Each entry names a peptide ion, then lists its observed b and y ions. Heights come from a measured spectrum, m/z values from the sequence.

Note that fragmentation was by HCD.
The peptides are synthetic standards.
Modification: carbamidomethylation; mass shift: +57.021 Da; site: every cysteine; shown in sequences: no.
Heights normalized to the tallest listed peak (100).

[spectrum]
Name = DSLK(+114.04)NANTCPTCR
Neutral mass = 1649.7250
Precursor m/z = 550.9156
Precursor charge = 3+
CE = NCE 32
175.119 4 (y1)
203.066 8 (b2)
267.129 8 (y4++)
316.150 1 (b3)
335.150 2 (y2)
347.144 3 (y5++)
436.197 7 (y3)
479.733 3 (b8++)
533.250 100 (y4)
558.288 6 (b4)
668.298 4 (y10++)
672.331 2 (b5)
693.281 18 (y5)
724.840 1 (y11++)
743.368 3 (b6)
794.328 11 (y6)
857.411 2 (b7)
908.371 5 (y7)
958.459 2 (b8)
979.408 4 (y8)
1093.451 3 (y9)

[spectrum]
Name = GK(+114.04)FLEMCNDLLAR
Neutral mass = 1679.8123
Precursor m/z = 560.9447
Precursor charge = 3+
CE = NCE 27
175.119 17 (y1)
236.666 1 (y4++)
246.156 41 (y2)
300.167 22 (b2)
345.184 4 (b5++)
351.201 2 (y6++)
359.240 83 (y3)
410.705 5 (b6++)
431.216 29 (y7++)
447.235 25 (b3)
472.324 65 (y4)
490.720 3 (b7++)
496.736 26 (y8++)
560.319 37 (b4)
561.258 49 (y9++)
587.351 59 (y5)
605.255 6 (b9++)
617.800 3 (y10++)
661.797 1 (b10++)
689.362 68 (b5)
691.334 7 (y11++)
701.394 100 (y6)
820.402 33 (b6)
861.425 54 (y7)
980.433 8 (b7)
992.465 16 (y8)
1094.476 1 (b8)
1121.508 7 (y9)
1209.503 7 (b9)
1322.587 1 (b10)

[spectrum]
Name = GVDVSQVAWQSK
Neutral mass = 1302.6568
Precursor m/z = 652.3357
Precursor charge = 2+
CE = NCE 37
147.113 7 (y1)
157.097 57 (b2)
234.145 26 (y2)
272.124 100 (b3)
362.203 26 (y3)
371.193 6 (b4)
458.225 3 (b5)
548.283 36 (y4)
586.283 1 (b6)
619.320 36 (y5)
718.388 19 (y6)
846.447 5 (y7)
933.479 21 (y8)
1032.547 3 (y9)
1147.574 4 (y10)

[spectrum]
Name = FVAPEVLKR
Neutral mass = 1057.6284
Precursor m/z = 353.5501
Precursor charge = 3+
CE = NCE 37
175.119 47 (y1)
208.653 1 (y3++)
247.144 8 (b2)
258.187 1 (y4++)
303.214 16 (y2)
318.181 2 (b3)
322.708 2 (y5++)
371.235 54 (y6++)
406.753 3 (y7++)
416.298 37 (y3)
515.366 82 (y4)
644.409 100 (y5)
741.462 31 (y6)
812.499 2 (y7)

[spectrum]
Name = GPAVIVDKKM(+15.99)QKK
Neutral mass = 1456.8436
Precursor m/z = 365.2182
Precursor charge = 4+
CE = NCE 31
147.113 51 (y1)
155.081 89 (b2)
226.119 95 (b3)
275.208 16 (y2)
325.187 40 (b4)
339.702 11 (y5++)
403.266 7 (y3)
403.749 87 (y6++)
438.271 11 (b5)
461.263 67 (y7++)
510.797 87 (y8++)
550.302 27 (y4)
567.339 100 (y9++)
678.397 35 (y5)
806.492 16 (y6)
921.519 31 (y7)
1020.587 11 (y8)

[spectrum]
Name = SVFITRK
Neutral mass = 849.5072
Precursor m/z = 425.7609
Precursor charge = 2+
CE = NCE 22
147.113 2 (y1)
187.108 34 (b2)
303.214 1 (y2)
332.711 77 (y5++)
334.176 11 (b3)
382.245 6 (y6++)
404.262 16 (y3)
447.260 1 (b4)
517.346 26 (y4)
548.308 2 (b5)
664.414 100 (y5)
704.409 3 (b6)

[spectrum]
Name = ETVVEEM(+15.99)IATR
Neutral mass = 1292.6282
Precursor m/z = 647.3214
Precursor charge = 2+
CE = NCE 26
175.119 5 (y1)
231.098 13 (b2)
276.167 13 (y2)
330.166 21 (b3)
347.204 17 (y3)
368.687 1 (y6++)
429.234 7 (b4)
433.208 3 (y7++)
460.288 9 (y4)
482.742 15 (y8++)
532.276 8 (y9++)
558.277 2 (b5)
607.323 15 (y5)
687.320 1 (b6)
736.366 41 (y6)
834.355 2 (b7)
865.408 100 (y7)
947.439 2 (b8)
964.477 66 (y8)
1018.476 1 (b9)
1063.545 18 (y9)

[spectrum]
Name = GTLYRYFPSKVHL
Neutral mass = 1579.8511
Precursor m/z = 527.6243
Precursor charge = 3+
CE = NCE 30
132.102 44 (y1)
159.076 29 (b2)
269.161 83 (y2)
272.160 4 (b3)
296.166 6 (b5++)
340.708 63 (y6++)
368.229 21 (y3)
377.698 4 (b6++)
414.242 9 (y7++)
451.232 5 (b7++)
495.774 15 (y8++)
496.324 6 (y4)
573.825 8 (y9++)
583.356 34 (y5)
591.325 17 (b5)
655.356 89 (y10++)
680.409 100 (y6)
711.898 86 (y11++)
725.385 18 (b12++)
754.388 42 (b6)
827.477 6 (y7)
901.457 32 (b7)

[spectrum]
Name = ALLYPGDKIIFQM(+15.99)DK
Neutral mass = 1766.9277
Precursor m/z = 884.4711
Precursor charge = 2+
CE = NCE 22
147.113 7 (y1)
185.128 23 (b2)
262.140 5 (y2)
298.213 100 (b3)
409.175 9 (y3)
461.276 30 (b4)
537.234 7 (y4)
654.337 100 (y11++)
684.302 18 (y5)
730.377 5 (b7)
735.869 54 (y12++)
792.411 27 (y13++)
797.386 9 (y6)
811.418 4 (b14++)
848.953 2 (y14++)
910.470 5 (y7)
971.556 9 (b9)
1038.565 11 (y8)
1084.640 12 (b10)
1210.614 5 (y10)
1231.708 5 (b11)
1307.666 89 (y11)
1470.730 11 (y12)
1583.814 4 (y13)
1621.829 4 (b14)

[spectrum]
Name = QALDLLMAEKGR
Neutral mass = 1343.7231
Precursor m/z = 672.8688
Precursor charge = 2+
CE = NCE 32
175.119 9 (y1)
200.103 32 (b2)
232.140 15 (y2)
313.187 22 (b3)
346.181 4 (y6++)
360.235 28 (y3)
402.723 6 (y7++)
428.214 17 (b4)
459.265 12 (y8++)
489.278 18 (y4)
516.779 8 (y9++)
541.298 8 (b5)
560.315 59 (y5)
573.321 12 (y10++)
608.840 9 (y11++)
654.382 3 (b6)
691.356 100 (y6)
804.440 76 (y7)
917.524 39 (y8)
1032.551 47 (y9)
1145.635 36 (y10)
1216.672 6 (y11)

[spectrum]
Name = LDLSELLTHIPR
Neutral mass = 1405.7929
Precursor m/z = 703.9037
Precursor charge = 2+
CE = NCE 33
175.119 13 (y1)
229.118 52 (b2)
272.172 100 (y2)
342.202 23 (b3)
368.727 3 (y6++)
385.256 34 (y3)
425.269 7 (y7++)
429.234 9 (b4)
489.790 9 (y8++)
522.315 41 (y4)
533.306 34 (y9++)
558.277 27 (b5)
589.848 58 (y10++)
623.362 94 (y5)
647.362 26 (y11++)
671.361 17 (b6)
736.446 85 (y6)
784.445 4 (b7)
849.531 60 (y7)
885.493 3 (b8)
978.573 39 (y8)
1022.552 12 (b9)
1065.605 64 (y9)
1135.636 13 (b10)
1178.689 14 (y10)
1293.716 8 (y11)

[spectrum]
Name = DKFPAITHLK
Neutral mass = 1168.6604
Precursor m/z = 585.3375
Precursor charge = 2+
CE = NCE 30
147.113 11 (y1)
244.129 29 (b2)
260.197 3 (y2)
390.242 7 (y7++)
391.198 32 (b3)
397.256 3 (y3)
455.743 2 (b8++)
463.777 8 (y8++)
498.303 6 (y4)
527.824 4 (y9++)
611.388 3 (y5)
682.425 5 (y6)
779.477 100 (y7)
926.546 28 (y8)

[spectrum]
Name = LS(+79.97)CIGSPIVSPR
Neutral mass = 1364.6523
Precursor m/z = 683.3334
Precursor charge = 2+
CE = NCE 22
175.119 2 (y1)
272.172 16 (y2)
281.090 6 (b2)
359.204 55 (y3)
441.120 8 (b3)
458.272 13 (y4)
543.292 10 (y10++)
554.204 19 (b4)
571.356 2 (y5)
611.226 5 (b5)
668.409 92 (y6)
698.258 3 (b6)
755.441 23 (y7)
812.462 100 (y8)
925.547 19 (y9)
1007.463 8 (b9)
1085.577 9 (y10)